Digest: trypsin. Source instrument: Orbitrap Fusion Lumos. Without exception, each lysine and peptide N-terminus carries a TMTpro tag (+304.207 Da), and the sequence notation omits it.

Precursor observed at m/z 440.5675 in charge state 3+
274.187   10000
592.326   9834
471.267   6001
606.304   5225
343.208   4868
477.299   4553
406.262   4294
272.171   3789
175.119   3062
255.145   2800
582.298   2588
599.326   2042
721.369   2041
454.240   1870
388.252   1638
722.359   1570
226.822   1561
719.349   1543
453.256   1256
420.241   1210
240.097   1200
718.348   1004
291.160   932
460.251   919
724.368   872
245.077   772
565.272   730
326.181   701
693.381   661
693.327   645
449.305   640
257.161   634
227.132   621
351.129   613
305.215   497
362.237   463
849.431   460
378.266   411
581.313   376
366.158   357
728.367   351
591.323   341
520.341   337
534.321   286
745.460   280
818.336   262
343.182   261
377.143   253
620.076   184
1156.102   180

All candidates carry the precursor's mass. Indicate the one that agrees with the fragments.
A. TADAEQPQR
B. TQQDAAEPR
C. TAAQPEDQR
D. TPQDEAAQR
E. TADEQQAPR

Selected: E, TADEQQAPR. For the b and y ions, the match counts are 5 for A, 4 for B, 3 for C, 2 for D and 11 for E.

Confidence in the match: very strong, 99%
Fragment ions: {"592.326": "b3", "471.267": "y4", "343.208": "y3", "477.299": "b2", "406.262": "b1", "272.171": "y2", "175.119": "y1", "255.145": "y2-NH3", "582.298": "y5-NH3", "599.326": "y5", "721.369": "b4", "454.240": "y4-NH3", "453.256": "y4-H2O", "245.077": "internal DE", "326.181": "y3-NH3", "449.305": "a2", "305.215": "whole tag", "849.431": "b5", "378.266": "a1", "728.367": "y6"}